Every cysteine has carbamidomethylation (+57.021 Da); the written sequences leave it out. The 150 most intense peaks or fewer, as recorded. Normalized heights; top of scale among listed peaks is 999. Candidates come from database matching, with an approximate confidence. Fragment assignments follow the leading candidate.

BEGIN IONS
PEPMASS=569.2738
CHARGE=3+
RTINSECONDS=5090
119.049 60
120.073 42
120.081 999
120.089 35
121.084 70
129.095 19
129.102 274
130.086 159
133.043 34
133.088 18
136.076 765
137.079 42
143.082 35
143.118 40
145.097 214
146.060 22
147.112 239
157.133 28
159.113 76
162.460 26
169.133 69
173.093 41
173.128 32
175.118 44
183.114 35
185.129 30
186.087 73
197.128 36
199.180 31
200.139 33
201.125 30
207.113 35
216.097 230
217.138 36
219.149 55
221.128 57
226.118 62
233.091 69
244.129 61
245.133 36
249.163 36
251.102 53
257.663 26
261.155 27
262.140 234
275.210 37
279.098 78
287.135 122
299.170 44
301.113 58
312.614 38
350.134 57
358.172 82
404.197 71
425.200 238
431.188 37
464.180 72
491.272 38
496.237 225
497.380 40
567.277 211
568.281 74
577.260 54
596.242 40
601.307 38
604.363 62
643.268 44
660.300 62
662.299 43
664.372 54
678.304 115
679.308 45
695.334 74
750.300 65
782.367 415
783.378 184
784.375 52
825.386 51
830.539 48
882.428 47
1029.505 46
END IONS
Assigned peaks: y1+ 147.112, y2+ 262.140, y3+ 425.200, y4+ 496.237, y5+ 567.277, y6+ 695.334, y7+ 782.367, b2+ 279.098, b3+ 350.134, b4+ 464.180, b5+ 577.260, b6+ 678.304, b7+ 825.386, y1-H2O+ 129.102, y1-NH3+ 130.086, y2-H2O+ 244.129, b6-H2O+ 660.300, a2+ 251.102, int(AA) 143.082, int(AN) 186.087, int(SQ) 216.097, int(SQA) 287.135, int(ANI) 299.170, int(DAN) 301.113, int(SQAA) 358.172, immonium F 120.081, immonium Y 136.076, immonium F iso1 121.084, immonium Y iso1 137.079, y5+ iso1 568.281, b6+ iso1 679.308, y7+ iso1 783.378, y7+ iso2 784.375
Best match: YDANITFVSQAAYDK (0.99)
Chemical formula: C77H112N18O26
Source protein: Urease subunit beta (ureB, P69996)
Residues: 487-501
Protein's organism: Helicobacter pylori

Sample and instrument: Experimental condition: organism: Helicobacter pylori. The proteins were cleaved with trypsin.